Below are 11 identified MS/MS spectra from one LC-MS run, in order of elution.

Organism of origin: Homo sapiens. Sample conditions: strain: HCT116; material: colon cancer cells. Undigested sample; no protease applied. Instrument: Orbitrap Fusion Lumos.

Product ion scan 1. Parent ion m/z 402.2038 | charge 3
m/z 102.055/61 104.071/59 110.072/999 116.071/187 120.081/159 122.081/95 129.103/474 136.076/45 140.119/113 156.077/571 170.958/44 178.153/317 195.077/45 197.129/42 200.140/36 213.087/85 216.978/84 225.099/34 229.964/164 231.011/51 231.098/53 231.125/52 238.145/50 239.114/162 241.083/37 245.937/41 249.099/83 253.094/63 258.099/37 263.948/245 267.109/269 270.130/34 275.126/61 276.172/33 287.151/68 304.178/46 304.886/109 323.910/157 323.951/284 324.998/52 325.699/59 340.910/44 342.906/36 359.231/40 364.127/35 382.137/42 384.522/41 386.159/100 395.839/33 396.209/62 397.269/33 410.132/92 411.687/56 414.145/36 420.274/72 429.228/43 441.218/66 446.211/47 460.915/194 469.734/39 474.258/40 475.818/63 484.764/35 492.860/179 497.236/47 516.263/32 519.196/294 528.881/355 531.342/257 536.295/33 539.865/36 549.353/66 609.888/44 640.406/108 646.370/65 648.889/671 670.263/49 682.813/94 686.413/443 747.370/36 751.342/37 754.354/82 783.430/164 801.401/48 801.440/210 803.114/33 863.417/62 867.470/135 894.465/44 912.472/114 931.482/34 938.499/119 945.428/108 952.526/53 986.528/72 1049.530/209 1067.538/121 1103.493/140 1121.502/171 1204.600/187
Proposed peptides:
- HEHDFRVKH - 99%
Fragment matches:
y1 +H 156.077
y5 686.413
y6 +D 801.440
y7 +H 938.499
y8 +E 1067.538
b2 +HE 267.109
b4 +HD 519.196
b6^2+ +FR 411.687
b8 +VK 1049.530
y6-18 783.430
b2-18 249.099
b3-18 386.159
b8-18^2+ 516.263
a2 239.114
precursor 1204.600
internal-EHD-18 364.127
internal-EHD 382.137
internal-FRVK 531.342
E immonium 102.055
H immonium 110.072
F immonium 120.081

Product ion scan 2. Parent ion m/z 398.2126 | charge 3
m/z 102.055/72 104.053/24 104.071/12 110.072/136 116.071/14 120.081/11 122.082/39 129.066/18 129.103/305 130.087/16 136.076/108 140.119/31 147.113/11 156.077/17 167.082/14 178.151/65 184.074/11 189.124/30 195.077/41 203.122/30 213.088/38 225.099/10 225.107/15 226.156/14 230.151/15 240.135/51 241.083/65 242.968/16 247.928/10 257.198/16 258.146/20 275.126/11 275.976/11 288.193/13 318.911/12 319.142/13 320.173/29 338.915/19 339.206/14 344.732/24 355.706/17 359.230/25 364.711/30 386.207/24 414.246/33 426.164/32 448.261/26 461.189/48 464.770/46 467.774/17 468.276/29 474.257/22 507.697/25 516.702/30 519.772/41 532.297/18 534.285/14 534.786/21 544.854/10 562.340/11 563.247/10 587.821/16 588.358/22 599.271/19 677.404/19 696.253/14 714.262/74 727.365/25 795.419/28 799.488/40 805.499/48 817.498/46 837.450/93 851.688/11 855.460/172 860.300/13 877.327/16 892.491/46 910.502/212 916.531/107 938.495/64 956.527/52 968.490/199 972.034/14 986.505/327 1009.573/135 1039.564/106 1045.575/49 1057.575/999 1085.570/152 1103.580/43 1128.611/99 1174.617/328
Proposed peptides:
- EEEKTKKMVA - 99%
Fragment matches:
y2 +VA 189.124
y4 +KM 448.261
y6 +TK 677.404
y6^2+ 339.206
y7 +K 805.499
y8^2+ +E 467.774
y9^2+ +E 532.297
b9 1103.580
y8-18 916.531
y9-18 1045.575
b2-18 241.083
b5-18 599.271
b6-18 727.365
b7-18 855.460
b8-18 986.505
b9-18 1085.570
a1 102.055
M immonium 104.053

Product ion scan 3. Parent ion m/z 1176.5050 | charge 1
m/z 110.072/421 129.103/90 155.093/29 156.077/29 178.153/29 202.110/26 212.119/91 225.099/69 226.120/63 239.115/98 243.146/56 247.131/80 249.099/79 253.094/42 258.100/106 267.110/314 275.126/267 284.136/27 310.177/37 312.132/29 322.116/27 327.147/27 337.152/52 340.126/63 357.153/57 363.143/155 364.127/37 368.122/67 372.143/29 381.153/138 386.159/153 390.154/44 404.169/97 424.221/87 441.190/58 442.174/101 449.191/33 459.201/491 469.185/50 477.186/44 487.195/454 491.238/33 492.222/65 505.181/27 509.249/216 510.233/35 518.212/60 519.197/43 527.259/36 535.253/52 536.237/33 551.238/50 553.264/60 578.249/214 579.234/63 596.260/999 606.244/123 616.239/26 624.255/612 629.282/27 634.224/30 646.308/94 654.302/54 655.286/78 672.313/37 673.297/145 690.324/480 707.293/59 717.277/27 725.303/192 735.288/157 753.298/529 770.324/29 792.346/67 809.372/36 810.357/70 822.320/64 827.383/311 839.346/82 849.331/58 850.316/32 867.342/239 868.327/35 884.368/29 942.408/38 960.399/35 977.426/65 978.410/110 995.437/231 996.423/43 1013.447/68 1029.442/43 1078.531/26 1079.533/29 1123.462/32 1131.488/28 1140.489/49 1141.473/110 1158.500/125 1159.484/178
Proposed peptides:
- FSDHHENKY - 99%
Fragment matches:
y2 +KY 310.177
y3 +N 424.221
y4 +E 553.264
y5 +H 690.324
y6 +H 827.383
y7 +D 942.408
y8 +S 1029.442
b4 487.195
b5 +H 624.255
b6 +E 753.298
b7 +N 867.342
b8 +K 995.437
y4-18 535.253
y4-17 536.237
y5-18 672.313
y5-17 673.297
y6-18 809.372
y6-17 810.357
b4-18 469.185
b5-18 606.244
b6-18 735.288
b7-18 849.331
b7-17 850.316
b8-18 977.426
b8-17 978.410
a4 459.201
a5 596.260
a6 725.303
a7 839.346
precursor-18 1158.500
precursor-17 1159.484
internal-DH-28 225.099
internal-HE-28 239.115
internal-NK 243.146
internal-HH-28 247.131
internal-HE-18 249.099
internal-DH 253.094
internal-HE 267.110
internal-HH 275.126
internal-SDH-18 322.116
internal-SDH 340.126
internal-HEN-18 363.143
internal-HEN 381.153
internal-HHE-18 386.159
internal-DHH 390.154
internal-HHE 404.169
internal-SDHH 477.186
internal-HENK 509.249
internal-HHEN 518.212
internal-DHHE 519.197
H immonium 110.072

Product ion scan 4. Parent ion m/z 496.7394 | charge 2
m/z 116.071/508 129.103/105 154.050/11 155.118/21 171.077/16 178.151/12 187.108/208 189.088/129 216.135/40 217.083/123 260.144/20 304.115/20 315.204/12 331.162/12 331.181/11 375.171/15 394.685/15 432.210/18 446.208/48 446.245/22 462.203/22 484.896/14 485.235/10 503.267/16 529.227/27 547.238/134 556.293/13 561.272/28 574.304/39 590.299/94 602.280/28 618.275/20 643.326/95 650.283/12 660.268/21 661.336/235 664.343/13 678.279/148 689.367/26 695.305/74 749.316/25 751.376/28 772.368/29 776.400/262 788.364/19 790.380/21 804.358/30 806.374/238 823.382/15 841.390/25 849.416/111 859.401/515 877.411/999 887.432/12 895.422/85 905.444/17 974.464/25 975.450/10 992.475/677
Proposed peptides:
- SESKDMKAP - 99%
Fragment matches:
y1 +P 116.071
y2 +A 187.108
y3 +K 315.204
y4 +M 446.245
y5 +D 561.272
y6 +K 689.367
y7 +S 776.400
y8 +E 905.444
b2 +SE 217.083
b3 +S 304.115
b4 +K 432.210
b5 +D 547.238
b6 +M 678.279
b7 +K 806.374
b8 +A 877.411
y8-18 887.432
b5-18 529.227
b6-18 660.268
b7-18 788.364
b7-18^2+ 394.685
b8-18 859.401
a2 189.088
a6 650.283
a8 849.416
precursor 992.475
internal-SK 216.135
internal-MK 260.144
internal-SKD 331.162
internal-MKA 331.181
internal-KDM 375.171
internal-DMKA 446.208
internal-SKDM 462.203
internal-KDMK 503.267

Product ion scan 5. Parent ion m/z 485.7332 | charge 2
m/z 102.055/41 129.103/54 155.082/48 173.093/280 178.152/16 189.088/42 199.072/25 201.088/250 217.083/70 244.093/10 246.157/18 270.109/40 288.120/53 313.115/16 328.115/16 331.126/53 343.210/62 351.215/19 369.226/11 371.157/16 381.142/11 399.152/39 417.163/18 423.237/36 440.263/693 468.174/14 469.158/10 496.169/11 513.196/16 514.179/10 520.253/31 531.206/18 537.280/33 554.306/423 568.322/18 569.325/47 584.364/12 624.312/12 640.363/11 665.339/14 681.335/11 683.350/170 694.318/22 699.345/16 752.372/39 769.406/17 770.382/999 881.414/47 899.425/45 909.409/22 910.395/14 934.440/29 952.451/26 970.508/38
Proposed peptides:
- AESENPPRA - 99%
Fragment matches:
y2 +RA 246.157
y3 +P 343.210
y4 +P 440.263
y5 +N 554.306
y6 +E 683.350
y7 +S 770.382
y8 +E 899.425
b2 +AE 201.088
b3 +S 288.120
b4 +E 417.163
b5 +N 531.206
b8 +PPR 881.414
y4-17 423.237
y5-17 537.280
y6-18 665.339
y7-18 752.372
b3-18 270.109
b4-18 399.152
b5-18 513.196
b5-17 514.179
a2 173.093
internal-ES-28 189.088
internal-ES-18 199.072
internal-ES 217.083
internal-EN 244.093
internal-SEN-18 313.115
internal-SEN 331.126
internal-PPR 351.215
E immonium 102.055

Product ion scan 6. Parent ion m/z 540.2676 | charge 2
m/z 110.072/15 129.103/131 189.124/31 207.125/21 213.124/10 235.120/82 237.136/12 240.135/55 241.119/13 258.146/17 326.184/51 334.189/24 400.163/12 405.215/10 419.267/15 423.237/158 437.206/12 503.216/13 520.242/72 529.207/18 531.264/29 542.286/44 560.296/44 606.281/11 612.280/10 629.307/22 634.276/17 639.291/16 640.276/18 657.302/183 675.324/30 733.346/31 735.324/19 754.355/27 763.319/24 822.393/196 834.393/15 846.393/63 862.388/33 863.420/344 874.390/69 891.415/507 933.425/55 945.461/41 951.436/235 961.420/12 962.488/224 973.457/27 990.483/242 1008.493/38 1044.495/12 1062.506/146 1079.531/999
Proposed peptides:
- KEFDHPHVA - 99%
Fragment matches:
y2 +VA 189.124
y3 +H 326.184
y4 +P 423.237
y5 +H 560.296
y6 +D 675.324
y7 +F 822.393
y8 +E 951.436
b2 +KE 258.146
b3 +F 405.215
b4 +D 520.242
b5 +H 657.302
b6 +P 754.355
b7 +H 891.415
b8 +V 990.483
y8-18 933.425
b2-18 240.135
b2-17 241.119
b4-17 503.216
b5-18 639.291
b5-17 640.276
b7-17 874.390
b7-18^2+ 437.206
b8-17 973.457
a5 629.307
a7 863.420
a8 962.488
precursor-18^2+ 531.264
precursor 1079.531
internal-HP-28 207.125
internal-HP 235.120
internal-HV 237.136
internal-PHV 334.189
internal-FDH 400.163
internal-EFDH 529.207
H immonium 110.072

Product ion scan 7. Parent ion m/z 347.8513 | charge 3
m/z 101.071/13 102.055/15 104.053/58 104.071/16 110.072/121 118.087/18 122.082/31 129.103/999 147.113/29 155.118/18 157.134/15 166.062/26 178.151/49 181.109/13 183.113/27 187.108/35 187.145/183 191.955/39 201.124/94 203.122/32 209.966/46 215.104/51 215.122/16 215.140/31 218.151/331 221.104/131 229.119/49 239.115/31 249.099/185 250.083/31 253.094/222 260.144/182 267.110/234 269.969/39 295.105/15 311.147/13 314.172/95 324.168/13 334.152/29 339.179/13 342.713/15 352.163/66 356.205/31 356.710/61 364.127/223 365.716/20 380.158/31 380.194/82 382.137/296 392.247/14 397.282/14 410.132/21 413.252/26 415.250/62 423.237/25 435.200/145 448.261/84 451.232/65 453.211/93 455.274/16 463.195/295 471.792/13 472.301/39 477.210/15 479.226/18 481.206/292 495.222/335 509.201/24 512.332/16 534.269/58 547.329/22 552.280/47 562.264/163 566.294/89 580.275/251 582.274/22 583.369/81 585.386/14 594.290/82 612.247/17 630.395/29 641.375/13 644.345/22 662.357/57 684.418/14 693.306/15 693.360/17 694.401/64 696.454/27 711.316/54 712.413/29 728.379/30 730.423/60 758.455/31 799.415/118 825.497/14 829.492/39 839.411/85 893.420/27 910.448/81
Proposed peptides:
- IEHDVVMKA - 99%
Fragment matches:
y2 +KA 218.151
y4 +VM 448.261
y5 +V 547.329
y6 +D 662.357
y7 +H 799.415
b3 +IEH 380.194
b4 +D 495.222
b5 +V 594.290
b6 +V 693.360
y2-17 201.124
y6-18 644.345
y8-18 910.448
b4-18 477.210
a2 215.140
a5 566.294
internal-DVV 314.172
internal-HDV 352.163
internal-EHD-18 364.127
internal-EHD 382.137
internal-HDVV 451.232
internal-EHDV 481.206
E immonium 102.055
M immonium 104.053
H immonium 110.072

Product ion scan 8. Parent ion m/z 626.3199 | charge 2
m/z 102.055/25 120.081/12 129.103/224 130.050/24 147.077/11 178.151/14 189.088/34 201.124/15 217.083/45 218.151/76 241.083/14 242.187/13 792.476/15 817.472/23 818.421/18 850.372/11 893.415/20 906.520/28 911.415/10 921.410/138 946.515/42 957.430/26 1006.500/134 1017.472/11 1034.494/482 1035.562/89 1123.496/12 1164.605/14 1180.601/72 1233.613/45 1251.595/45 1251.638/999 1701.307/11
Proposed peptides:
- SEENYRAAIKA - 99%
Fragment matches:
y2 +KA 218.151
y7 792.476
y8 +N 906.520
y9 +E 1035.562
y10 +E 1164.605
b2 +SE 217.083
b7 850.372
b8 +A 921.410
b9 +I 1034.494
y2-17 201.124
b9-17 1017.472
a2 189.088
a8 893.415
a9 1006.500
precursor 1251.638
E immonium 102.055

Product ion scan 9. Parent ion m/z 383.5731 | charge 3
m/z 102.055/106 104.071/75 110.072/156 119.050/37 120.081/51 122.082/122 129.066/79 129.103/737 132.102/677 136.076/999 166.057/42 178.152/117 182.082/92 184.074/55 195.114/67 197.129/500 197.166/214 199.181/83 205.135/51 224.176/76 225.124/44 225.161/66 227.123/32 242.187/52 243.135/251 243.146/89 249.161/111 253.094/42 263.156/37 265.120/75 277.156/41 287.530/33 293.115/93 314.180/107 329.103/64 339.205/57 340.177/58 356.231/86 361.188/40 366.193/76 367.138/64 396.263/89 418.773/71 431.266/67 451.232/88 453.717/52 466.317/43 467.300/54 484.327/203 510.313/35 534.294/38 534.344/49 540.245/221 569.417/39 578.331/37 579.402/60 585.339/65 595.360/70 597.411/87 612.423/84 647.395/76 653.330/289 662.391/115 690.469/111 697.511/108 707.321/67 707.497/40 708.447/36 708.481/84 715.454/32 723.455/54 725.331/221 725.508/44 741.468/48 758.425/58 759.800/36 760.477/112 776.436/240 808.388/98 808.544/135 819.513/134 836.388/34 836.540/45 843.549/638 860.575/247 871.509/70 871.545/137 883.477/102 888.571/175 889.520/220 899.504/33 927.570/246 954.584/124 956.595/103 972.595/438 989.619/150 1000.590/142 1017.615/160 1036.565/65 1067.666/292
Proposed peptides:
- KLNKKLYEL - 99%
Fragment matches:
y1 +L 132.102
b2 +KL 242.187
b3 +N 356.231
b4 +K 484.327
b5 +K 612.423
b6 +L 725.508
b7 +Y 888.571
b8 +E 1017.615
y2-18 243.135
y7-18 889.520
b2-18 224.176
b2-17 225.161
b3-17 339.205
b4-18 466.317
b4-17 467.300
b6-18 707.497
b6-17 708.481
b7-17 871.545
b8-17 1000.590
a6 697.511
a7 860.575
a8 989.619
internal-KLYE 534.294
E immonium 102.055
Y immonium 136.076

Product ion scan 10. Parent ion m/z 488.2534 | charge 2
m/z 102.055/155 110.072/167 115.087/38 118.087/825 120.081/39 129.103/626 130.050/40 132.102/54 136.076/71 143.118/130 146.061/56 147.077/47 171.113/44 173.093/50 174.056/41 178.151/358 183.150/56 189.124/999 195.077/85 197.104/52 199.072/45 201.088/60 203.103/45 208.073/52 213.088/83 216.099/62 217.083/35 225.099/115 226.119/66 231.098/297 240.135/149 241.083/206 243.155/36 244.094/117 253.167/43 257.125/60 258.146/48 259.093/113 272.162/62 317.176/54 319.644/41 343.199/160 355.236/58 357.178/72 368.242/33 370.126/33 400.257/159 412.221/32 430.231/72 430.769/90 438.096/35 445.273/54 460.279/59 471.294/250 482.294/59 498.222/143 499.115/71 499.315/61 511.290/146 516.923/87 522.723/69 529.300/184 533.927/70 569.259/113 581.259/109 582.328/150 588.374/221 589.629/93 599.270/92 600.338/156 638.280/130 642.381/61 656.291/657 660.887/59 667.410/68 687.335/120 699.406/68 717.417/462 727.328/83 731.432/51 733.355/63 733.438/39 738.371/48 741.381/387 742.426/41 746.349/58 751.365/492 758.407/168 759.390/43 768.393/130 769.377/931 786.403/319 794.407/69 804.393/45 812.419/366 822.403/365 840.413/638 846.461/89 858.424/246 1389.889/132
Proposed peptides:
- EEEKTGLAV - 99%
Fragment matches:
y1 +V 118.087
y2 +A 189.124
y5 +TGL 460.279
y6 +K 588.374
y7 +E 717.417
y8 +E 846.461
b2 +EE 259.093
b8 858.424
y2-18 171.113
y7-18 699.406
b2-18 241.083
b3-18 370.126
b4-18 498.222
b5-18 599.270
b6-18 656.291
b7-18 769.377
b8-18 840.413
a1 102.055
a2 231.098
internal-EK-18 240.135
internal-EK 258.146
internal-TGL 272.162
internal-TGLA 343.199
internal-KTGL 400.257

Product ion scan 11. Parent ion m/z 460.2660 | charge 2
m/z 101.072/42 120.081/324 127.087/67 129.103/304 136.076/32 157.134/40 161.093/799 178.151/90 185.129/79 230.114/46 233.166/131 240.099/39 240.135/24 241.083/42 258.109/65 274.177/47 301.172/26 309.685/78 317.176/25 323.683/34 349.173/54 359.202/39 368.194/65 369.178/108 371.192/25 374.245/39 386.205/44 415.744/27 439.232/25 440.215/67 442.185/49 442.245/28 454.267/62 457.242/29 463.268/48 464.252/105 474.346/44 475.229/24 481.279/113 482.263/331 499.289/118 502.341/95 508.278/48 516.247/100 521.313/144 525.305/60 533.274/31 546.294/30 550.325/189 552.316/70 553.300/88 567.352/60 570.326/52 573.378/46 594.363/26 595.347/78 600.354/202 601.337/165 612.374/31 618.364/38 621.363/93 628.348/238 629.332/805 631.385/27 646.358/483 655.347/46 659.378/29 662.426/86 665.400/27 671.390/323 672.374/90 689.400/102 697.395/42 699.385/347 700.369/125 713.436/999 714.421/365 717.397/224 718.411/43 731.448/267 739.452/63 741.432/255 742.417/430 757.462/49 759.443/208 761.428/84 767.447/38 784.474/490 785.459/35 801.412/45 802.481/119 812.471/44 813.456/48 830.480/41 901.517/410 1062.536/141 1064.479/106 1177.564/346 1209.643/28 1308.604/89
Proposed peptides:
- QEKIFIAA - 99%
Fragment matches:
y2 +AA 161.093
y3 +I 274.177
y6 +KIF 662.426
b2 +QE 258.109
b3 +K 386.205
b4 +I 499.289
b5 +F 646.358
b5^2+ 323.683
b6 +I 759.443
b7 +A 830.480
b7^2+ 415.744
b2-18 240.099
b2-17 241.083
b3-18 368.194
b3-17 369.178
b4-18 481.279
b4-17 482.263
b5-18 628.348
b5-17 629.332
b6-18 741.432
b6-17 742.417
b7-18 812.471
b7-17 813.456
a1 101.072
a2 230.114
a5 618.364
a6 731.448
a7 802.481
internal-IFI 374.245
internal-KIFI 502.341
F immonium 120.081